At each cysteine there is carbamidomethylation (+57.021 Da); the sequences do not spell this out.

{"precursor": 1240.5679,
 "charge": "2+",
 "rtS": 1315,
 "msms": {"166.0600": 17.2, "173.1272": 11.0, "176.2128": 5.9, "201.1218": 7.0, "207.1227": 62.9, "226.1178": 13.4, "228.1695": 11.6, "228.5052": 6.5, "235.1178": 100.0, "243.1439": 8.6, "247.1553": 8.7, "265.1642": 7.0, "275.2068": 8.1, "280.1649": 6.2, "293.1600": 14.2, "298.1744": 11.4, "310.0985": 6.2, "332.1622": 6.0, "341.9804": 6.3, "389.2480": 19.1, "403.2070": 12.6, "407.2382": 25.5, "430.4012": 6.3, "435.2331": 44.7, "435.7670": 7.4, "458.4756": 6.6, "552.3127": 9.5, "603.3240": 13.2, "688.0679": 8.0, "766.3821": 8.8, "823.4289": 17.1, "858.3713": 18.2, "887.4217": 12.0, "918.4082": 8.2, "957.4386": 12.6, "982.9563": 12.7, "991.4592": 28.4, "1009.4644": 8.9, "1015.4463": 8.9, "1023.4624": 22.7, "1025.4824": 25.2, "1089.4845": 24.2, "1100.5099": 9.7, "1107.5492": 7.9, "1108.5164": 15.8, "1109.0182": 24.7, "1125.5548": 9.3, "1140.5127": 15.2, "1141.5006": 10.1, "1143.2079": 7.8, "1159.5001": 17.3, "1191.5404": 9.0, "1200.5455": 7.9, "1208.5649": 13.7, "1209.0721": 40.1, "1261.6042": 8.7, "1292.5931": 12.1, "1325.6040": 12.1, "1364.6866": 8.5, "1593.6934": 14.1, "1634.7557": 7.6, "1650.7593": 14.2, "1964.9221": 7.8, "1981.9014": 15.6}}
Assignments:
435.2331 b4
991.4592 y18-CH4SO++
407.2382 a4
1025.4824 y9-CH4SO
1109.0182 y20-CH4SO++ isotope
1089.4845 y9
1023.4624 y18++
389.2480 y3
823.4289 y7-CH4SO
1108.5164 y20-CH4SO++
1981.9014 y18-CH4SO
1140.5127 y20++
1650.7593 y15-CH4SO
1208.5649 parent-CH4SO++
603.3240 b6
403.2070 internal PHPA
1292.5931 b12
1325.6040 y11
887.4217 y7
298.1744 b3
173.1272 a2
552.3127 y4
766.3821 b7
1261.6042 y11-CH4SO
275.2068 y2
201.1218 b2
280.1649 b3-H2O
Peptide call: SLPHPAYSSNTHVSDM(+15.99)STYNKK (very strong, 99%)
Mods: oxidation on M16
Calculated mass: 2479.1438 Da
Error: -9.1 ppm
Explained intensity: 45%
Backbone bonds with an ion: 12 of 21
Protein: Hypothetical lipoprotein (Fjoh_1698, A5FJ83)
Observed mass: 2479.121 Da
Residues whose order the peaks leave open: S1-L2, P5-A6, S8-T11, S14-D15, M16-T18

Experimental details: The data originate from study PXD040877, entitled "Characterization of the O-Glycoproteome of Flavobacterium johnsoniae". Sample origin: Flavobacterium johnsoniae UW101. Sample details: strain: UW101; material: soluble fraction; extract: SDS-PAGE gel bands, trypsin digest. The sample was digested using trypsin. MS/MS acquired on Orbitrap Fusion Lumos.